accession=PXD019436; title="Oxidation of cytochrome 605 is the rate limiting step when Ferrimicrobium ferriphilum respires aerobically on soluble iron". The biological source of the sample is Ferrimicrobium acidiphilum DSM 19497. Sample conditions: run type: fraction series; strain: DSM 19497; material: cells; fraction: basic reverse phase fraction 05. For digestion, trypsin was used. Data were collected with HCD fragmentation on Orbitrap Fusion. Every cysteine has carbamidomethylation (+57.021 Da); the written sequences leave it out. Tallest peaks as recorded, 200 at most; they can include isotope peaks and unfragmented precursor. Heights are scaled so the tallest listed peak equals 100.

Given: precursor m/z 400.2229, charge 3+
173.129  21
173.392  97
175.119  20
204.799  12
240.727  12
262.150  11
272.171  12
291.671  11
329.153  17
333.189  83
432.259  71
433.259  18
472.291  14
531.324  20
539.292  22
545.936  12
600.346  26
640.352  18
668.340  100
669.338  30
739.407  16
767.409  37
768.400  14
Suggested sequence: GDRPLEVVASR - 99%
Mods: none
Bonds covered: 7 of 10
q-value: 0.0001
Protein match: Valine--tRNA ligase (valS, A0A0D8FVX9)
Taxon: Ferrimicrobium acidiphilum
Residues whose order the peaks leave open: G1-R3, P4-L5
Peaks accounted for: y1 175.12 | y2 262.15 | b3 329.15 | y3 333.19 | y4 432.26 | y4 iso1 433.26 | y5 531.32 | b5 539.29 | b6 668.34 | b6 iso1 669.34 | a7 739.41 | b7 767.41